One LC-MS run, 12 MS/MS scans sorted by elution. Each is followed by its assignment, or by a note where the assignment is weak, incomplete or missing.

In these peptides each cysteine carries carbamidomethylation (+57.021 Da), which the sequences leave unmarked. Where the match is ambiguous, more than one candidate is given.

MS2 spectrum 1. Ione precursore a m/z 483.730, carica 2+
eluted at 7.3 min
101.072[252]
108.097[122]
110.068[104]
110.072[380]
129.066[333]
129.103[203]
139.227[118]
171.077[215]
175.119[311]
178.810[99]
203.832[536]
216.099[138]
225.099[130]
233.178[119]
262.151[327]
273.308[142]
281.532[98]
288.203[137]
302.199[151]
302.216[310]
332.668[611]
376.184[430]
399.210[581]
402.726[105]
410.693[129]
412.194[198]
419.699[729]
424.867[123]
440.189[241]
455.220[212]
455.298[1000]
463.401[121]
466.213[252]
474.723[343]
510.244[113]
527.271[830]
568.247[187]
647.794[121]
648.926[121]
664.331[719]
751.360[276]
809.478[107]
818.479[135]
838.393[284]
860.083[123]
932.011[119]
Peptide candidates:
- GASSHQHSR (0.99)
Protein's organism: Homo sapiens
Ions assigned:
101.072,a2+
110.072,imm(H)
129.066,b2+
175.119,y1+
216.099,b3+
225.099,int. SH
262.151,y2+
332.668,y5++
376.184,y6++
399.210,y3+
410.693,y7-H2O++
412.194,a5+
419.699,y7++
440.189,b5+
455.220,y8++
474.723,p-H2O++
510.244,y4-NH3+
527.271,y4+
568.247,b6+
664.331,y5+
751.360,y6+
838.393,y7+

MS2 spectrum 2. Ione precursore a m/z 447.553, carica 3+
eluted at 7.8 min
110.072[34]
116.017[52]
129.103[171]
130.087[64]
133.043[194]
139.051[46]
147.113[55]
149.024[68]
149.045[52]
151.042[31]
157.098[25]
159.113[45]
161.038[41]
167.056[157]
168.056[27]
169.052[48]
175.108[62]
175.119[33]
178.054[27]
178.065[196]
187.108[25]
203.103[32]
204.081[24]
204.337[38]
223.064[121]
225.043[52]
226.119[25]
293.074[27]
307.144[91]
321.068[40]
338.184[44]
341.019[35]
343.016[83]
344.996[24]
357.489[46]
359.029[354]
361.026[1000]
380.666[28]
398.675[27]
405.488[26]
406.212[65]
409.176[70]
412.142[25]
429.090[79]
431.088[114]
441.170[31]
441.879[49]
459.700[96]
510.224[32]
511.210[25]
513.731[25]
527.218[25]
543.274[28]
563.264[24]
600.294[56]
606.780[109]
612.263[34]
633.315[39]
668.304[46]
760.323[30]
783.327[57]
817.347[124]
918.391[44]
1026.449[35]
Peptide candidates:
- KSVDKN(+0.98)SNEYR (0.90)
Protein's organism: Homo sapiens
Ions assigned:
175.119,y1+
338.184,y2+
441.879,p-NH3+++
513.731,y8++
563.264,y9++
606.780,y10++
668.304,y5+
783.327,y6+
1026.449,y8+

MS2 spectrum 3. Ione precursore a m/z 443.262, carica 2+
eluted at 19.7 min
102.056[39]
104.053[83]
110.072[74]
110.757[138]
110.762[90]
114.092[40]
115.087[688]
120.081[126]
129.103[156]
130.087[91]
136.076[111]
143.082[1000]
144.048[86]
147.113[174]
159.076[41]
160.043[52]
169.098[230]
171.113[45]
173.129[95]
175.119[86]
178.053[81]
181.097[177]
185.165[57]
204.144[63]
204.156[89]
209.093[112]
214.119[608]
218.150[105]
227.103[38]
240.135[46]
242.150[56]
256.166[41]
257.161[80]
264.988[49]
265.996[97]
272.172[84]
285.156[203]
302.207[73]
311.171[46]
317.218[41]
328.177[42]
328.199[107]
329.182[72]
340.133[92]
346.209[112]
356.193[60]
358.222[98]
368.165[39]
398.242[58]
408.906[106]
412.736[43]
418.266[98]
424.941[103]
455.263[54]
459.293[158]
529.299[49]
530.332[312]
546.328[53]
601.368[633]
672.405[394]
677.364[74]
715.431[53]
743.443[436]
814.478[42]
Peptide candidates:
- AAAAAALQAK (0.99)
Protein's organism: Homo sapiens
Ions assigned:
115.087,a2+
129.103,y1-H2O+
130.087,y1-NH3+
143.082,b2+
147.113,y1+
214.119,b3+
218.150,y2+
242.150,int. LQ
256.166,int. AAL
257.161,a4+
285.156,b4+
328.199,y3-H2O+
329.182,y3-NH3+
346.209,y3+
356.193,b5+
459.293,y4+
530.332,y5+
601.368,y6+
672.405,y7+
743.443,y8+
814.478,y9+

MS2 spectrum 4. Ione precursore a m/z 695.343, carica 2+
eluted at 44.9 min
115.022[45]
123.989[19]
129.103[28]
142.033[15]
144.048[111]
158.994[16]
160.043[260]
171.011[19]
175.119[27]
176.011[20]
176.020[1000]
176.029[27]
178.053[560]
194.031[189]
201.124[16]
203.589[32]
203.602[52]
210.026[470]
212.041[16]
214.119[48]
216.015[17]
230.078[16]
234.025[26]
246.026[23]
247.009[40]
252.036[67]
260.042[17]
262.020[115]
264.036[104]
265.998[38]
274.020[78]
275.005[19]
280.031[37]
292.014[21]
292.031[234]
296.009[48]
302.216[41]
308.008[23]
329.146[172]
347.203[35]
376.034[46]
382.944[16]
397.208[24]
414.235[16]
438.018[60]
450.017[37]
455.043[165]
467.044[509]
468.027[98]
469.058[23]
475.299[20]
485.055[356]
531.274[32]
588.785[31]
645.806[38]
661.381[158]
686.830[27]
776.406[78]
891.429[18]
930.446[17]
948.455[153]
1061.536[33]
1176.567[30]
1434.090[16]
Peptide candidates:
- VNDIGDDWKATR (0.90)
Protein's organism: Gallus gallus
Ions assigned:
175.119,y1+
214.119,b2+
329.146,b3+
347.203,y3+
475.299,y4+
531.274,y9++
588.785,y10++
645.806,y11++
661.381,y5+
686.830,p-NH3++
776.406,y6+
891.429,y7+
930.446,y8-H2O+
948.455,y8+
1061.536,y9+
1176.567,y10+

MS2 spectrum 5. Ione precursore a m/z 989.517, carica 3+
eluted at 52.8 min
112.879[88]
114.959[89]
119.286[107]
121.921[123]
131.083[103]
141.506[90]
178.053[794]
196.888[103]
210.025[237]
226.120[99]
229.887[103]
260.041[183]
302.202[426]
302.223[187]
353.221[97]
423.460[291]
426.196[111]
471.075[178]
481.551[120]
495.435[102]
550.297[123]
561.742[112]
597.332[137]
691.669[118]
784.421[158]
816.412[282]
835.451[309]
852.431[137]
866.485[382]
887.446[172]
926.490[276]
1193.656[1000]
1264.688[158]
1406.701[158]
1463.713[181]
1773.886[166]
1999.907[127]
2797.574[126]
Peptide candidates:
- ALQRPSAAAPQAEN(+0.98)GPAAAPAVAAPAATEAPK (0.85)
- ALQRPSAAAPQ(+0.98)AENGPAAAPAVAAPAATEAPK (0.05)
Protein's organism: Homo sapiens
Ions assigned, assuming the first:
226.120,int. GPA
426.196,int. PQAE
597.332,y13++
784.421,y8+
816.412,b17++
866.485,b9+
887.446,b19++
926.490,y10+
1193.656,y13+
1264.688,y14+
1406.701,b14+
1463.713,b15+
1773.886,b19+

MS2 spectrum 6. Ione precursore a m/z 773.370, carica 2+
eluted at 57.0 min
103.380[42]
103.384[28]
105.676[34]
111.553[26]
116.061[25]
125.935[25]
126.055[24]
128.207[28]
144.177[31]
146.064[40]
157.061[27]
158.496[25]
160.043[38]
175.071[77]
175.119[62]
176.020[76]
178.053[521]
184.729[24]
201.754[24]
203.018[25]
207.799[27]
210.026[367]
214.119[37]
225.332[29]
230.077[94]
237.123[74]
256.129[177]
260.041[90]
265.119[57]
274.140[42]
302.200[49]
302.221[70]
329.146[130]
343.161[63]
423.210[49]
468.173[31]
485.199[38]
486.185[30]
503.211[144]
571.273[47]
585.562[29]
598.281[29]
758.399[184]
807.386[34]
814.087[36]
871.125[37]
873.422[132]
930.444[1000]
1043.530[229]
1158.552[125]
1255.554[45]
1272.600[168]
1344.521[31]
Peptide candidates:
- SSVNDIGDD(-18.01)WKATR (0.40)
- SSVNDIGDDWKAT(-18.01)R (0.35)
- anything else (0.25)
Ions assigned, assuming the first:
157.061,b2-H2O+
175.071,b2+
175.119,y1+
214.119,int. VN
230.077,int. ND
256.129,b3-H2O+
274.140,b3+
329.146,int. VND
343.161,int. NDI
485.199,b5-H2O+
486.185,b5-NH3+
503.211,b5+
571.273,y10-NH3++
598.281,b6-H2O+
758.399,y6+
873.422,y7+
930.444,y8+
1043.530,y9+
1158.552,y10+
1272.600,y11+

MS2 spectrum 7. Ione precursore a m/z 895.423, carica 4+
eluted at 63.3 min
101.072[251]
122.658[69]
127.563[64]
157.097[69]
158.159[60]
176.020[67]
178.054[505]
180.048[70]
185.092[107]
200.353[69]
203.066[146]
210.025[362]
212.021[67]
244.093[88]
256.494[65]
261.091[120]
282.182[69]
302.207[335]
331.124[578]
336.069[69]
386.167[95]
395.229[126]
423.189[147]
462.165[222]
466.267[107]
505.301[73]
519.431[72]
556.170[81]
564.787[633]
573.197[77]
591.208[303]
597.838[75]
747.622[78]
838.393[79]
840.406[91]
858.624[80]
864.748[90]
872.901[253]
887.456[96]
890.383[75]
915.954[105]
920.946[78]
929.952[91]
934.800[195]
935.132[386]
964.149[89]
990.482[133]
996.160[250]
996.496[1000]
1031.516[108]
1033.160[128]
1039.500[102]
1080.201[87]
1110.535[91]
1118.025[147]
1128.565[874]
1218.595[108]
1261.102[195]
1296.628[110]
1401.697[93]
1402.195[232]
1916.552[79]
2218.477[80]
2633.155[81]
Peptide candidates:
- SDQMEPSPLASSLSDTNKDSTGSLPGSGSTHGTSLK picked at isotope +2 (0.85)
- anything else (0.15)
Protein's organism: Homo sapiens
Ions assigned:
101.072,imm(Q)
203.066,b2+
282.182,int. PLA
331.124,b3+
386.167,int. PGSGS
395.229,int. PSPL
462.165,b4+
466.267,int. PSPLA
505.301,y5+
564.787,y12++
573.197,b5-H2O+
591.208,b5+
864.748,y27+++
887.456,y9+
934.800,y29+++
935.132,y29+++ isotope
996.160,y31+++
996.496,y31+++ isotope
1031.516,y11+
1128.565,y12+
1261.102,y26++
1296.628,y27++
1401.697,y29++
1402.195,y29++ isotope

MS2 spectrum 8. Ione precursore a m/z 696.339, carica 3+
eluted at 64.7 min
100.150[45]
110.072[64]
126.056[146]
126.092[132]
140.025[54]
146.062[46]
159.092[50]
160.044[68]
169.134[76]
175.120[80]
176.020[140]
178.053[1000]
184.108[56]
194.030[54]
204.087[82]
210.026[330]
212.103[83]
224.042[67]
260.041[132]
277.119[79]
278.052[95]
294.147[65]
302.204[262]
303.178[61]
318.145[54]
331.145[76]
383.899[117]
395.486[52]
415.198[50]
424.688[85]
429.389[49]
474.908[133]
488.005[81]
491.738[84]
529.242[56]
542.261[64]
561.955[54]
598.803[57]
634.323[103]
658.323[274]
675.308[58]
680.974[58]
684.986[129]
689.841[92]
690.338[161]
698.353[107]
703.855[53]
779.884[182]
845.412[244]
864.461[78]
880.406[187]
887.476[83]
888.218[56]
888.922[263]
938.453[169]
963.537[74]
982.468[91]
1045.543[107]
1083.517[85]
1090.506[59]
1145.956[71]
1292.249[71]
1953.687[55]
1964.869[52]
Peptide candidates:
- NPVW(+31.99)YQALTHGLNEEQR (0.90)
Protein's organism: Homo sapiens
Ions assigned:
110.072,imm(H)
159.092,imm(W)
175.120,y1+
184.108,a2+
212.103,b2+
294.147,b3-NH3+
303.178,y2+
415.198,y3-NH3+
491.738,y8++
529.242,b4+
542.261,y9++
598.803,y10++
634.323,y11++
658.323,y16+++
675.308,y5+
689.841,y12-NH3++
690.338,p-H2O+++
698.353,y12++
779.884,y13++
845.412,y7+
880.406,y14-NH3++
888.922,y14++
938.453,y15++
982.468,y8+
1083.517,y9+

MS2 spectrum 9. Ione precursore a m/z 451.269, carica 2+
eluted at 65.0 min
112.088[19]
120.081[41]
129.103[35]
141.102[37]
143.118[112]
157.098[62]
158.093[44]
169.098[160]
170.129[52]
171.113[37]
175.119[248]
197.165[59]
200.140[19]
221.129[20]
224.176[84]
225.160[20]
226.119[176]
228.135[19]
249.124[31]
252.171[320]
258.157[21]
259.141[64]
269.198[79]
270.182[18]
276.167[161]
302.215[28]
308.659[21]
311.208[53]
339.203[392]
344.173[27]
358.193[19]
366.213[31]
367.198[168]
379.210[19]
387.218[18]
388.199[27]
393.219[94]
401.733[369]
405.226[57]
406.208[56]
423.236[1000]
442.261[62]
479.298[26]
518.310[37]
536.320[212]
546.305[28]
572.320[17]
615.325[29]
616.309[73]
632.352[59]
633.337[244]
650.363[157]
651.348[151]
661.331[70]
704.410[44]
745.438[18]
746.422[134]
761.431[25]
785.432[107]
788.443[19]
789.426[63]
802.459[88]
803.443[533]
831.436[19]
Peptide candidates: none found

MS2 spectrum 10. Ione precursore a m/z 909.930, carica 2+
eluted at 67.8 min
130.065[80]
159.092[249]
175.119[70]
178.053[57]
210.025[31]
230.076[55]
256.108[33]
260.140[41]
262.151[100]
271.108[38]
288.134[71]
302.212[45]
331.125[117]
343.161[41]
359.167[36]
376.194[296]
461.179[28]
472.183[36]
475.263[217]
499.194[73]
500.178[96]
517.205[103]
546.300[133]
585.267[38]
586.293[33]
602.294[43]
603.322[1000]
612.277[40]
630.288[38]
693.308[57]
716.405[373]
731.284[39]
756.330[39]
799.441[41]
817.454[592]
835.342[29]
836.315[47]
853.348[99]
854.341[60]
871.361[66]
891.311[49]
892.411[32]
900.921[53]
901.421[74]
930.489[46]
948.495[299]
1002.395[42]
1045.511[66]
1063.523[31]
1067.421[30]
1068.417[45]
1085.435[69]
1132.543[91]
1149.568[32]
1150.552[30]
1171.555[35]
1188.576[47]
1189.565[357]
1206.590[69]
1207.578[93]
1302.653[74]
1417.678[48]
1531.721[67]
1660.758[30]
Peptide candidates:
- WTNDLGSN(-17.03)MTIGAVNSR (0.75)
- anything else (0.25)
Ions assigned:
159.092,imm(W)
175.119,y1+
230.076,int. ND
260.140,a2+
262.151,y2+
288.134,b2+
331.125,int. TND
343.161,int. NDL
359.167,y3-NH3+
376.194,y3+
475.263,y4+
499.194,b4-H2O+
500.178,b4-NH3+
517.205,b4+
546.300,y5+
586.293,y6-NH3+
602.294,a5+
603.322,y6+
612.277,b5-H2O+
630.288,b5+
716.405,y7+
756.330,b7-H2O+
799.441,y8-H2O+
817.454,y8+
853.348,b8-H2O+
854.341,b8-NH3+
871.361,b8+
900.921,p-H2O++
901.421,p-NH3++
930.489,y9-H2O+
948.495,y9+
1002.395,b9+
1045.511,y10+
1085.435,b10-H2O+
1132.543,y11+
1171.555,y12-H2O+
1189.565,y12+
1302.653,y13+
1417.678,y14+
1531.721,y15+

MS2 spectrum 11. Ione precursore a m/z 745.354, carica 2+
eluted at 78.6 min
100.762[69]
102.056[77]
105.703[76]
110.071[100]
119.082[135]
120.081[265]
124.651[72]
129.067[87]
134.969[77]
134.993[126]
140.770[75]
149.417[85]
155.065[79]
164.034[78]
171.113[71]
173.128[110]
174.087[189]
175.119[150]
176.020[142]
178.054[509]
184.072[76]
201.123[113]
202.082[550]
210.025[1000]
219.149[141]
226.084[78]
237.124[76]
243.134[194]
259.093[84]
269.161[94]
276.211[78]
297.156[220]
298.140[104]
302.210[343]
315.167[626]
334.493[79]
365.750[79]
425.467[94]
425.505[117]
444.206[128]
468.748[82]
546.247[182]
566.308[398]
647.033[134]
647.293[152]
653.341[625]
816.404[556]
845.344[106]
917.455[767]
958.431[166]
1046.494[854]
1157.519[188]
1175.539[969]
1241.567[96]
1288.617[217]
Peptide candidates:
- NSLEETYSPFFR (0.99)
Protein's organism: Homo sapiens
Ions assigned:
102.056,imm(E)
120.081,imm(F)
173.128,int. SL-CO
174.087,a2+
175.119,y1+
184.072,b2-H2O+
201.123,int. SL
202.082,b2+
243.134,int. LE
259.093,int. EE
297.156,b3-H2O+
298.140,b3-NH3+
315.167,b3+
444.206,b4+
566.308,y4+
653.341,y5+
816.404,y6+
917.455,y7+
1046.494,y8+
1157.519,y9-H2O+
1175.539,y9+
1288.617,y10+

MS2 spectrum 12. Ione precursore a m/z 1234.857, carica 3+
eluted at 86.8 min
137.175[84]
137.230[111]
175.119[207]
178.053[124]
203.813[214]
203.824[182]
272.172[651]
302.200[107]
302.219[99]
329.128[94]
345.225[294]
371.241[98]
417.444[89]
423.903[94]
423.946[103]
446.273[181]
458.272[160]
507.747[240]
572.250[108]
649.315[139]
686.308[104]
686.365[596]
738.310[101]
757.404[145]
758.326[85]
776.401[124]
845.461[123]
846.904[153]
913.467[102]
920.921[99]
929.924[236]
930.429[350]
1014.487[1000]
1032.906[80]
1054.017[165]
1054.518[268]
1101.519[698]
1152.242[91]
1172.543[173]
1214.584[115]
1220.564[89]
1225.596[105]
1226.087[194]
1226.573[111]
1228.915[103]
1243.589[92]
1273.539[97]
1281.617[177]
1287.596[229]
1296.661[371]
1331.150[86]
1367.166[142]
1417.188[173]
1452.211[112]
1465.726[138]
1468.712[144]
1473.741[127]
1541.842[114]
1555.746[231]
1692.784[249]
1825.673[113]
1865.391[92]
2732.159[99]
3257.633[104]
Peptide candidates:
- NNSPDGNTDSSALDCYNPM(+15.99)TNQWSPCAPMSVPR picked at isotope +3 (0.80)
- anything else (0.20)
Ions assigned:
175.119,y1+
272.172,y2+
329.128,int. PCA
371.241,y3+
458.272,y4+
507.747,y9++
686.365,y6+
757.404,y7+
1014.487,y9+
1101.519,y10+
1273.539,b13+
1287.596,y11+

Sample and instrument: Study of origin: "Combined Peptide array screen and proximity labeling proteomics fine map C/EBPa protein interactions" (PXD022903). Source organism: Homo sapiens. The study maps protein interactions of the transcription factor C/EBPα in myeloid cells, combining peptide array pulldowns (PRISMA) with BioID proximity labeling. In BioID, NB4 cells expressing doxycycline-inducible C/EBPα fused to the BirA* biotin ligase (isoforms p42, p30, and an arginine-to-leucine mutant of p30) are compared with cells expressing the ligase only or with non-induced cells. Digestion of the proteins employed trypsin. The peptide ions were fragmented by HCD.